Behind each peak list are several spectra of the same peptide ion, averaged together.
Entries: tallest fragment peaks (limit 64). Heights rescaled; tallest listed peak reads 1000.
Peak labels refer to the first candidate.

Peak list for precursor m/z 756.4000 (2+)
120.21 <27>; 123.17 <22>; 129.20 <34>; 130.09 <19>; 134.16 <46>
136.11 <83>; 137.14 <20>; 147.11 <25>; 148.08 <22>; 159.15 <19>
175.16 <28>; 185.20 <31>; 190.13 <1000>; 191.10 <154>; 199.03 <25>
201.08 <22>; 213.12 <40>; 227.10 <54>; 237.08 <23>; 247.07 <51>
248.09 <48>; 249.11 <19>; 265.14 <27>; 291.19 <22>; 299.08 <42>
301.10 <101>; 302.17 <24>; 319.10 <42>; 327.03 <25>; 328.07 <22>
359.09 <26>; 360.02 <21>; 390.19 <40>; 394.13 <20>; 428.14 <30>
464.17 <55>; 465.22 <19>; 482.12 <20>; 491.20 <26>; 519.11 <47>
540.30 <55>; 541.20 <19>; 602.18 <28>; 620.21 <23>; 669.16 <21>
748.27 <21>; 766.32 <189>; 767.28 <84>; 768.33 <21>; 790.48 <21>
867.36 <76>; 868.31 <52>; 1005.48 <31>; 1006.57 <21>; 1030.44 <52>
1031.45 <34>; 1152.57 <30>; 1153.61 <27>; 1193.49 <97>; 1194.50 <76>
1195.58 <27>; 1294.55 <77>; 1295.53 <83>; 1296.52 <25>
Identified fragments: 247.07 is b2 | 1005.48 is y8 | 1152.57 is y9 | 175.16 is y1 | 1153.61 is y9 M+1 | 120.21 is imm F | 790.48 is y6 | 1006.57 is y8 M+1
Ranked matches: {"MDIFNTFIELLR": "90%"}
Monoisotopic mass: 1510.7854 Da

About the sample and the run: Source organism: Zea mays. Precursors were fragmented using HCD. Fragment m/z values are accurate only to about 0.5.